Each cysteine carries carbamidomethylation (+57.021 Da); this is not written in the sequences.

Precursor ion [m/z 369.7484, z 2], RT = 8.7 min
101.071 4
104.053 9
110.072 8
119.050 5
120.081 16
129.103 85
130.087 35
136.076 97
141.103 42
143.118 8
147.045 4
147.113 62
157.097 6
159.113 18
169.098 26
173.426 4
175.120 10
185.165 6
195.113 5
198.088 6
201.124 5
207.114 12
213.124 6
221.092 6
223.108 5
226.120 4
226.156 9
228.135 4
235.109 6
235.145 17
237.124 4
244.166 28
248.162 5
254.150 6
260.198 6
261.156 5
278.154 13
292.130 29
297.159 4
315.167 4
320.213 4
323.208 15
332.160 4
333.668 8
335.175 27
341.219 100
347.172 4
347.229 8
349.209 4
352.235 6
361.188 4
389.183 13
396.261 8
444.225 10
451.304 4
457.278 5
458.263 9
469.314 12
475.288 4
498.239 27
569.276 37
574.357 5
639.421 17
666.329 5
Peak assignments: 129.103 a2 | 130.087 y1-NH3 | 147.113 y1 | 157.097 b2 | 226.156 y2-H2O | 244.166 y2 | 320.213 y6++ | 323.208 y3-H2O | 341.219 y3 | 396.261 GIKP internal | 451.304 y4-H2O | 469.314 y4 | 639.421 y6
Likeliest peptide: VGIKPPK
How sure: high
Molecular formula: C35H63N9O8 | Monoisotopic mass: 737.4800 Da | Precursor error: +3.1 ppm | Backbone bonds with an ion: 6 of 6 | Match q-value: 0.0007 | Neutral mass: 737.482 Da | Stretches of unproven order: none

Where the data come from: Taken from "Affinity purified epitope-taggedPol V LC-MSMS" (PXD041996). The sample was obtained from Arabidopsis thaliana. RNA polymerase V was affinity purified from an Arabidopsis thaliana T87 cell line stably expressing FLAG-tagged NRPE1 and analysed by LC-MS/MS to confirm its subunit composition, supporting a cryo-EM structure of the Pol V elongation complex bound to KTF1. A single run was acquired. Sample conditions: strain: T87 cell line; material: cultured cells; genotype: stably expressing 3xFLAG-10xHis-NRPE1 and GFP; extract: anti-FLAG affinity purified Pol V complex; medium: JPL3 medium. Cleavage enzyme: trypsin. The fragmentation method was HCD, and the measurements were made on Q Exactive.